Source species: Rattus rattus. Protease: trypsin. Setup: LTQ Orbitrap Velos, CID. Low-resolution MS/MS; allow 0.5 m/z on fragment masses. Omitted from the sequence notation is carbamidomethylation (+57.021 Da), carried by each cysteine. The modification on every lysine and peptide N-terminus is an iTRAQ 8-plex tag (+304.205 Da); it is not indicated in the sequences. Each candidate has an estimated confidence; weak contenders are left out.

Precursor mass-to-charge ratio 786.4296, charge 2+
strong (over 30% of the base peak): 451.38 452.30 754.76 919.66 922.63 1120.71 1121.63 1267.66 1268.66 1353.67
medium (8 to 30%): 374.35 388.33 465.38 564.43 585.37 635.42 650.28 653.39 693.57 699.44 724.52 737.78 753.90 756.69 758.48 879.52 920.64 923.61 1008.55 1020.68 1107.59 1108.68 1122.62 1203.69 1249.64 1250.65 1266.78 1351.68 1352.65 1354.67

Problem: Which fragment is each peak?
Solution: 451.38 -> y1 | 465.38 -> b1 | 564.43 -> y2 | 635.42 -> b3-H2O | 653.39 -> b3 | 693.57 -> y3 | 879.52 -> b5 | 919.66 -> y5 | 920.64 -> y5 13C | 1008.55 -> b6 | 1020.68 -> y6 | 1107.59 -> y7 | 1108.68 -> y7 13C

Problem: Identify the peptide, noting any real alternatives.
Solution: CSTPEEIK - confident, 99%